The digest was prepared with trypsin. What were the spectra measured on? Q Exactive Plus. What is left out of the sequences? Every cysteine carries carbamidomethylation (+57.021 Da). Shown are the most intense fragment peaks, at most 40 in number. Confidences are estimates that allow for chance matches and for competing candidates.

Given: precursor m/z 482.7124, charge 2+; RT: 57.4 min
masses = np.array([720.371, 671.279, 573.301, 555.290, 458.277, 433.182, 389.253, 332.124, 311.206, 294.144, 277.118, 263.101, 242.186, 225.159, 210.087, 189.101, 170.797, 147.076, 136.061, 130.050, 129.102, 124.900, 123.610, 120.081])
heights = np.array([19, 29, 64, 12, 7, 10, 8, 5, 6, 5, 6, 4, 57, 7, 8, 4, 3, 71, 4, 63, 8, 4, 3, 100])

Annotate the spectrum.
120.08 is imm F, 130.05 is y1-NH3, 147.08 is y1, 225.16 is b2-NH3, 242.19 is b2, 263.10 is int FD, 277.12 is y2-NH3, 294.14 is y2, 311.21 is b3-H3PO4, 458.28 is b4-H3PO4, 573.30 is b5-H3PO4, 671.28 is b5, 720.37 is b6-H3PO4

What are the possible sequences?
1) KLS(+79.97)FDFQ (high)

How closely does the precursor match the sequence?
The m/z calculates to 482.7124, so the error is -0.1 ppm.

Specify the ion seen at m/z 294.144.
The annotation at m/z 294.144 is y2, which stands for the last 2 residues (FQ), charge 1+.

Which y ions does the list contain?
y1 and y2.